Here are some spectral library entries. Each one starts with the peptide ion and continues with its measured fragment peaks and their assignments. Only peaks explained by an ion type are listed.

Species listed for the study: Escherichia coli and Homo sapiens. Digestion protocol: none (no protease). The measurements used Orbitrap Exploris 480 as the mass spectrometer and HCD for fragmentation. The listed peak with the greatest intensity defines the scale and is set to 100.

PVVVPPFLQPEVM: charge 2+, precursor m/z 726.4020
120.08	100	Imm-F
150.06	15	y(1)
169.13	24	a(2)
197.13	37	b(2)
249.13	20	y(2)
296.20	45	b(3)
326.17	37	internal PEV
342.18	12	internal PPF
395.26	15	b(4)
455.27	15	internal PPFL
475.22	36	y(4)
583.33	58	internal PPFLQ
736.44	39	b(7)
849.53	21	b(8)
863.44	8	y(7)
977.58	54	b(9)
1057.54	22	y(9)
Estimated confidence: 99%

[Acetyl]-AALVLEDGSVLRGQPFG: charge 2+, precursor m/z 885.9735
120.08	44	Imm-F
159.11	6	internal SV-CO
169.10	5	internal SV-H2O
185.09	23	b(2)
185.13	4	internal AL
185.16	8	internal LV-CO
186.09	5	internal GQ
187.11	4	internal SV
213.16	6	internal LV
215.14	5	internal LE-CO
217.13	30	internal PF-CO
223.11	17	y(2)
243.14	5	internal LE
245.13	25	internal PF
270.18	21	a(3)
298.18	100	b(3)
320.16	79	y(3)
397.25	70	b(4)
510.33	16	b(5)
639.37	5	b(6)
661.34	19	y(6)
774.43	23	y(7)
873.50	10	y(8)
960.52	8	y(9)
1017.55	36	y(10)
1132.57	34	y(11)
1243.60	7	y(12)-H2O
1261.62	40	y(12)
1266.71	16	b(12)
1374.70	44	y(13)
1423.79	29	a(14)
1451.79	58	b(14)
1473.78	11	y(14)
Estimated confidence: 99%

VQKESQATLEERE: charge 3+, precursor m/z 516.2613
173.09	5	internal AT
187.14	15	internal TL-CO
211.11	13	b(2)-NH3
215.14	8	internal TL
216.10	5	internal SQ
228.13	22	b(2)
287.14	5	y(2)-NH3
304.16	10	y(2)
338.17	8	y(5)^2
342.17	7	b(6)-NH3^2
386.20	5	b(7)^2
433.20	42	y(3)
473.23	8	internal TLEE
485.27	5	b(4)
562.25	100	y(4)
651.32	13	y(11)-H2O^2
660.33	23	y(11)^2
675.33	92	y(5)
700.36	8	b(6)
715.35	16	y(12)-H2O^2
715.84	26	y(12)-NH3^2
724.35	8	y(12)^2
771.40	7	b(7)
776.38	75	y(6)
829.41	9	y(7)-H2O
847.42	38	y(7)
854.43	6	b(8)-H2O
872.46	5	b(8)
1044.51	5	y(9)-H2O
1062.51	12	y(9)
1191.55	13	y(10)
Estimated confidence: 99%